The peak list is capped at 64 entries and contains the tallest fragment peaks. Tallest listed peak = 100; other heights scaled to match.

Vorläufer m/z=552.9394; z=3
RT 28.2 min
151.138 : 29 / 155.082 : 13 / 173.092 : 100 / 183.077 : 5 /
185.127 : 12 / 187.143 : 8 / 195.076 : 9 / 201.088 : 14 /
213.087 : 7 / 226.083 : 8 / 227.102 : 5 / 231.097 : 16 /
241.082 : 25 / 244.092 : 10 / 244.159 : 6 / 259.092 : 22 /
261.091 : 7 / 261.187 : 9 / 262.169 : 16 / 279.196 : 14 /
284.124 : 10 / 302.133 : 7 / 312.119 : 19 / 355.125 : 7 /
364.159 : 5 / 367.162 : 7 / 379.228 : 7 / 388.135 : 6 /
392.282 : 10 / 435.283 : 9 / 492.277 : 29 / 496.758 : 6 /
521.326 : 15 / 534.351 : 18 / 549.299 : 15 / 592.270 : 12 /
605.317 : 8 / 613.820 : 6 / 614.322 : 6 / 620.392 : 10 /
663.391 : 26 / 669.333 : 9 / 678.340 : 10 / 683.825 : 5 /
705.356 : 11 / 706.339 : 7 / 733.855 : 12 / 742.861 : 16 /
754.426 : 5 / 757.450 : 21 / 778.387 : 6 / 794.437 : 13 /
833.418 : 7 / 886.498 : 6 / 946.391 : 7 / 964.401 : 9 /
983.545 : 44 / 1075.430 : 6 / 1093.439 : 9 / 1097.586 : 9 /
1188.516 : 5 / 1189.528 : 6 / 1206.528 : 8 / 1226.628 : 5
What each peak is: 151.138 = y1 +K[Label:2H(4)], 279.196 = y2 +Q, 392.282 = y3 +I, 521.326 = y4 +E, 620.392 = y5 +V, 757.450 = y6 +H, 379.228 = y6(2+), 886.498 = y7 +E, 983.545 = y8 +P, 492.277 = y8(2+), 1097.586 = y9 +N, 549.299 = y9(2+), 1226.628 = y10 +E, 613.820 = y10(2+), 678.340 = y11(2+) +E, 742.861 = y12(2+) +E, 778.387 = y13(2+) +A, 173.092 = b2 +TA, 302.133 = b3 +E, 261.187 = y2-H2O, 262.169 = y2-NH3, 669.333 = y11-H2O(2+), 733.855 = y12-H2O(2+), 155.082 = b2-H2O, 284.124 = b3-H2O, 183.077 = int AE-H2O, 201.088 = int AE, 226.083 = int EN-H2O, 227.102 = int PE, 231.097 = int EE-CO, 241.082 = int EE-H2O, 244.092 = int EN, 259.092 = int EE, 364.159 = int PEH, 388.135 = int EEE, 592.270 = int PEHVE, 705.356 = int PEHVEI, 614.322 = y10(2+)+i
Candidates, best first:
* TAEEENPEHVEIQK[Label:2H(4)], 99%
Modified residues: a SILAC label on K14
Elemental formula: C69H105[2H]4N19O28
Error: +1.4 ppm
Bond coverage: 13 of 13
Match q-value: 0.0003
From protein: U3 small nucleolar ribonucleoprotein protein MPP10 (MPHOSPH10, O00566)
Taxon: Homo sapiens
Precursor neutral mass: 1655.796 Da

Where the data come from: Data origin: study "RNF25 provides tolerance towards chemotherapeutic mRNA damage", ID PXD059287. The sample material stems from Homo sapiens. The digesting enzyme was trypsin. The fragmentation method was HCD, and the measurements were made on Q Exactive Plus.